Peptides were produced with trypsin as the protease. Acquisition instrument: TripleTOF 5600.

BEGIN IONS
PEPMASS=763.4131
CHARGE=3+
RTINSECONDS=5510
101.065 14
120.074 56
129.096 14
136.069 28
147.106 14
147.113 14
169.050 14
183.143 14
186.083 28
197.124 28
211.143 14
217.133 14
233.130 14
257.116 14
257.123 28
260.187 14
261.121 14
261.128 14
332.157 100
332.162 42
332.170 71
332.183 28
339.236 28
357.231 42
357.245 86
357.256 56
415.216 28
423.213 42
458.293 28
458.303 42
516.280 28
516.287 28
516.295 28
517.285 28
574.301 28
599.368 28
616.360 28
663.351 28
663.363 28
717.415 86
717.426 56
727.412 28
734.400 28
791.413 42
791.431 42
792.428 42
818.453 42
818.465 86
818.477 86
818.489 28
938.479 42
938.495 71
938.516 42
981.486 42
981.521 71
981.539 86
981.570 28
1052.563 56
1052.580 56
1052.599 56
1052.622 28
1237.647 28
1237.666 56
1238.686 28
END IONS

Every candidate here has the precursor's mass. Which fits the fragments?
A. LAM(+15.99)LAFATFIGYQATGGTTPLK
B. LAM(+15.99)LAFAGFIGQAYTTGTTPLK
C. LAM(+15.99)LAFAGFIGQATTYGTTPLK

It's B: LAM(+15.99)LAFAGFIGQAYTTGTTPLK.

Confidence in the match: 0.99
Assigned peaks: 357.245 = y3 | 717.415 = y7 | 818.465 = y8 | 981.521 = y9 | 1052.563 = y10 | 332.162 = b3 | 791.413 = b8 | 938.479 = b9 | 257.123 = internal GQA | 339.236 = y3-H2O | 458.293 = y4 | 516.287 = b5 | 616.360 = y6 | 663.351 = b6 | 727.412 = b8-CH4SO | 734.400 = b7 | 1237.647 = y12 | 147.113 = y1